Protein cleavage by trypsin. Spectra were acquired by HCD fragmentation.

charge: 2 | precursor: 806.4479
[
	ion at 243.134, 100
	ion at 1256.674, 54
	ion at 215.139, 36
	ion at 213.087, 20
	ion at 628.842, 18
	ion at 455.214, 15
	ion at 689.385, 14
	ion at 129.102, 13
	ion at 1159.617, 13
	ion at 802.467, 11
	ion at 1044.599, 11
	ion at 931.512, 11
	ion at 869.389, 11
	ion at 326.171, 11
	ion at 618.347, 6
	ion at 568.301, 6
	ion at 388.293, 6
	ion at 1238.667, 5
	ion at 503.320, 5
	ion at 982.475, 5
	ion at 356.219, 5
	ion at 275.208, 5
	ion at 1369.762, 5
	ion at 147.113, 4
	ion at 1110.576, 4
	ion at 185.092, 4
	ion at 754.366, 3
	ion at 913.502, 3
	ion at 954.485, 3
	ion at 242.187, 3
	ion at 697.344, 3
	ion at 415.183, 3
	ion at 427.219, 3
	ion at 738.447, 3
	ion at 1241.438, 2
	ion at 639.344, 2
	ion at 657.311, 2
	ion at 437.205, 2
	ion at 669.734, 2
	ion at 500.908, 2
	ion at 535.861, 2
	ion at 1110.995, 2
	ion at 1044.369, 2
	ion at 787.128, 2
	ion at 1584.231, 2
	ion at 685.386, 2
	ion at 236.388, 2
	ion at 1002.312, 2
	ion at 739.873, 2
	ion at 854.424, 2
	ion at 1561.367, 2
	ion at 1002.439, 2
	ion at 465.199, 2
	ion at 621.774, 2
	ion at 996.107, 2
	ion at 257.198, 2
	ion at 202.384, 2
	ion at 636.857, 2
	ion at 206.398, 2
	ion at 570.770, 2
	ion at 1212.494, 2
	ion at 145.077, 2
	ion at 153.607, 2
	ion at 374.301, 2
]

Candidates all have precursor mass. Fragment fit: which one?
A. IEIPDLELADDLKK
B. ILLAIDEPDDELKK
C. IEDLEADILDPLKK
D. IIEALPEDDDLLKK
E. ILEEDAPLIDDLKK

IEIPDLELADDLKK, choice A.

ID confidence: near certain, 99%
Annotated peaks:
y1-H2O+ 129.10
y1+ 147.11
int PD-CO 185.09
int PD 213.09
a2+ 215.14
int LK 242.19
b2+ 243.13
y2-H2O+ 257.20
y2+ 275.21
int IPD 326.17
b3+ 356.22
y3+ 388.29
int LADD 415.18
int EIPD 455.21
y4+ 503.32
b5+ 568.30
y5+ 618.35
y11++ 628.84
y12++ 685.39
y6+ 689.39
y7+ 802.47
y8-H2O+ 913.50
y8+ 931.51
y9+ 1044.60
y10+ 1159.62
y11-H2O+ 1238.67
y11+ 1256.67
y12+ 1369.76